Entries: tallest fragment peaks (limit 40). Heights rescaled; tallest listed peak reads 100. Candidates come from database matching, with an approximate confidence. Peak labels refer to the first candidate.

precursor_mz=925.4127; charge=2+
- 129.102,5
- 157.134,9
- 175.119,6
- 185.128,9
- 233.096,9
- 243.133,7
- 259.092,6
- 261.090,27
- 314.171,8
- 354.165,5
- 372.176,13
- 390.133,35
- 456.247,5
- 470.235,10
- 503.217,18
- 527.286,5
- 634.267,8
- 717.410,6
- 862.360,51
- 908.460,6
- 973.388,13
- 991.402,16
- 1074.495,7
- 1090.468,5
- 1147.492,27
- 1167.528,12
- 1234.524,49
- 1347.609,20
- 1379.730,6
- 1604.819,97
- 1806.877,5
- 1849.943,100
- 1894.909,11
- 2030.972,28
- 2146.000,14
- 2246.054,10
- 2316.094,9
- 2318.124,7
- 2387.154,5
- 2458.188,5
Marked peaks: 634.267 [y5] | 862.360 [y7] | 991.402 [y8] | 1090.468 [y9] | 1147.492 [y10] | 1234.524 [y11] | 1347.609 [y12] | 261.090 [b2] | 390.133 [b3] | 503.217 [b4] | 129.102 [y1-H2O] | 973.388 [y8-H2O] | 233.096 [a2] | 243.133 [internal EL] | 259.092 [internal EE] | 354.165 [internal EEL-H2O] | 372.176 [internal EEL]
Top hit: MEELLSGVEPMNEEDK
Reliability: confident, 99%
Molecular formula: C76H124N18O31S2
Error: -0.7 ppm
Bond coverage: 9 of 15
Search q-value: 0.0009
Protein's organism: Nematostella vectensis
Precursor neutral mass: 1848.811 Da
Residues whose order the peaks leave open: M1-E2, P10-M11, N12-K16

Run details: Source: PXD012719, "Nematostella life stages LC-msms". Sample from Nematostella vectensis. The proteins were cleaved with trypsin. These spectra were measured on Q Exactive. Fragments with a clear isotope pattern were recalculated as singly charged ions.